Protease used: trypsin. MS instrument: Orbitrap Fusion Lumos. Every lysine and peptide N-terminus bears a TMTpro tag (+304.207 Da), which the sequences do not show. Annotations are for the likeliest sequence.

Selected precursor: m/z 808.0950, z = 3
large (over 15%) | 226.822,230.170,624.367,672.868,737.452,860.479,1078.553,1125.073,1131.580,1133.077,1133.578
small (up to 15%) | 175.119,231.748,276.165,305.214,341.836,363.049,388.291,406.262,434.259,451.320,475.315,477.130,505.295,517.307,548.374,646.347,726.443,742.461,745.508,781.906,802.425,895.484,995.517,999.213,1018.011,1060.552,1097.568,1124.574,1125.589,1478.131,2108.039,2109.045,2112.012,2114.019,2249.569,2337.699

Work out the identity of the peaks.
mz,ion
175.12,y1
276.17,y2
517.31,y4
646.35,y5
860.48,y7
1078.55,y8
434.26,b1
505.30,b2
672.87,b6^2
781.91,b7^2
1124.57,b13^2
1060.55,y8-H2O
406.26,a1
802.43,prec-NH3^3
305.21,intact tag
1125.07,b13^2 M+1

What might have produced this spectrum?
EAEYKDW(diox)TIEQITR (0.90)

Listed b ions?
b1, b2, b6, b7 and b13.

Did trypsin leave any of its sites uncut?
It contains 1, located after K5.

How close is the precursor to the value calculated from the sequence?
By calculation the m/z is 808.0964, which means an error of -1.7 ppm.

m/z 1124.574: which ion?
At m/z 1124.574: b13^2, corresponding to the first 13 residues (EAEYKDWTIEQIT), charge 2+.